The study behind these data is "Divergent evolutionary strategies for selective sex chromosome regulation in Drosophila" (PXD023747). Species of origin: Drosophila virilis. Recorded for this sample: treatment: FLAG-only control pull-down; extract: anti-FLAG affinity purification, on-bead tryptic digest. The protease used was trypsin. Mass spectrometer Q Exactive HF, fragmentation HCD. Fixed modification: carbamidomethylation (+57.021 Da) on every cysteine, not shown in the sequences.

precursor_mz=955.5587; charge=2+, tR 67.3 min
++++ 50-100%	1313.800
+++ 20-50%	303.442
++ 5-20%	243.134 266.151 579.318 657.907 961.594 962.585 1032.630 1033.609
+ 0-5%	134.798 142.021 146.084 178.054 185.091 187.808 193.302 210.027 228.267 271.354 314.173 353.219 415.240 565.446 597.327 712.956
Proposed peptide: LEAPSVPLAAPTLSLFKR
Match probability: 90%
Runners-up: none
Modified residues: none; Chemical formula: C89H148N22O24; Monoisotopic mass: 1909.1037 Da; Cleavages seen: 5 of 17; Source protein: Exosome complex component 10 homolog (Dvir\GJ23053, B4M173); Location: 630-647; Residues whose order the peaks leave open: L1-E2, P4-V6, P7-A9, P11-R18
Labelled peaks: y12 = 1313.80; y8 = 961.59; y9 = 1032.63; b6-H2O = 579.32; b2 = 243.13; b6 = 597.33; b3 = 314.17; int PLAA = 353.22